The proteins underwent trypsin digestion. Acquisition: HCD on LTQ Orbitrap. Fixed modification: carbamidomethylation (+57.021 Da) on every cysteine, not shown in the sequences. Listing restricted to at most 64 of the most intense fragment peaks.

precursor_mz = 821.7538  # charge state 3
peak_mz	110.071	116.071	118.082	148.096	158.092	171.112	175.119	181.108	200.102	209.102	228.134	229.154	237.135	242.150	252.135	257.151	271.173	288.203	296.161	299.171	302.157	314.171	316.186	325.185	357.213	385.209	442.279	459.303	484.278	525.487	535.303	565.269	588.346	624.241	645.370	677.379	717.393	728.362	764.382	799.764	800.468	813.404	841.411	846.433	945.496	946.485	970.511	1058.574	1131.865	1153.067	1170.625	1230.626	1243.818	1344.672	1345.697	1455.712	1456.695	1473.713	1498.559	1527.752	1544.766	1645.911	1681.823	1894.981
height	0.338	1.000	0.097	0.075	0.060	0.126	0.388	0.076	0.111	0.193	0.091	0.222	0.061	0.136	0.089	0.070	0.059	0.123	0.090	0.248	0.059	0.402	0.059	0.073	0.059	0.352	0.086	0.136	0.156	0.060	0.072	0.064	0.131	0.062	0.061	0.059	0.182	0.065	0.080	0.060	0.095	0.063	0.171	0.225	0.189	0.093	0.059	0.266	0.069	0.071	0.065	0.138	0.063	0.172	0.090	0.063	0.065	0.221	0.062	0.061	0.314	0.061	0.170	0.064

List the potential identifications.
[+28.0313]-DLGAVAQVHAENGDIVEEEQK[+28.0313]R (prob. 0.90)

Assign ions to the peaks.
116.071 -> a1, 314.171 -> b3, 175.119 -> y1, 385.209 -> b4, 110.071 -> imm. H, 1544.766 -> y13, 1058.574 -> y8, 299.171 -> internal VAQ, 846.433 -> y6, 229.154 -> a2, 1473.713 -> y12, 209.102 -> internal HA, 945.496 -> y7, 717.393 -> y5, 1344.672 -> y11, 841.411 -> y14^2, 1681.823 -> y14, 484.278 -> b5, 1230.626 -> y10, 459.303 -> y3, 242.150 -> internal LGA, 588.346 -> y4, 171.112 -> internal LG, 200.102 -> internal AQ, 228.134 -> internal QV, 296.161 -> b3-18, 442.279 -> y3-17, 764.382 -> y13-17^2, 181.108 -> internal HA-28, 257.151 -> b2, 1456.695 -> y12-17, 728.362 -> y12-18^2, 1455.712 -> y12-18, 237.135 -> internal VH, 1527.752 -> y13-17, 158.092 -> y1-17, 357.213 -> a4

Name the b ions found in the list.
b2, b3, b4 and b5.

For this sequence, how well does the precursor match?
With a calculated m/z of 821.7540, the error comes to -0.2 ppm.